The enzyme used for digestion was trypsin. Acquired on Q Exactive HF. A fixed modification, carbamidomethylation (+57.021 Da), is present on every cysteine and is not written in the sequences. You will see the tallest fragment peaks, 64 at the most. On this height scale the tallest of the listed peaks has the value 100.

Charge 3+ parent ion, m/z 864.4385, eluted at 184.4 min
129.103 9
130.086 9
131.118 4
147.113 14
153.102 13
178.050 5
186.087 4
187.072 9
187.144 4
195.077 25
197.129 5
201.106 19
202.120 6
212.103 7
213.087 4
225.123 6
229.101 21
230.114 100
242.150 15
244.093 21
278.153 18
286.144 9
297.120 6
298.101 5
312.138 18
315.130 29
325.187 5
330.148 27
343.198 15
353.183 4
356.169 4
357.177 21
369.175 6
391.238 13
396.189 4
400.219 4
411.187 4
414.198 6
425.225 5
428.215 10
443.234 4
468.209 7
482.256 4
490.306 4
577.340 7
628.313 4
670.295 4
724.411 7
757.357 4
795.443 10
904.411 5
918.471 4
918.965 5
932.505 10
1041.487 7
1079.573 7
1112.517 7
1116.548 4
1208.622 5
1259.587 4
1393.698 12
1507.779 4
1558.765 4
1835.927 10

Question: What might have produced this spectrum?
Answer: TQLQDAVPMTLGQEFHAFSVLMK
Estimated probability: 0.99

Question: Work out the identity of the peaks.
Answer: y1 = 147.113 | y2 = 278.153 | y3 = 391.238 | y4 = 490.306 | y5 = 577.340 | y6 = 724.411 | y7 = 795.443 | y8 = 932.505 | y9 = 1079.573 | y10 = 1208.622 | y12 = 1393.698 | y16 = 1835.927 | y16²⁺ = 918.471 | b2 = 230.114 | b3 = 343.198 | y1-H2O = 129.103 | y1-NH3 = 130.086 | y20-NH3²⁺ = 1116.548 | b2-H2O = 212.103 | b2-NH3 = 213.087 | b3-H2O = 325.187 | a2 = 202.120 | int. GQ = 186.087 | int. DA = 187.072 | int. VP = 197.129 | int. PM-CO = 201.106 | int. PM = 229.101 | int. QL = 242.150 | int. QD = 244.093 | int. PMT-H2O = 312.138 | int. QDA = 315.130 | int. PMT = 330.148 | int. LQD = 357.177 | int. TLGQ = 400.219 | int. QDAV = 414.198 | int. LQDA = 428.215 | int. PMTL = 443.234 | int. PMTLGQ = 628.313 | y16²⁺ isotope = 918.965

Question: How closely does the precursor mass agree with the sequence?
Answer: Compared with the calculated m/z (864.4381), the error amounts to +0.5 ppm.

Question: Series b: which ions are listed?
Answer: b2 and b3.

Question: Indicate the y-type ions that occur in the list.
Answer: y1, y2, y3, y4, y5, y6, y7, y8, y9, y10, y12 and y16.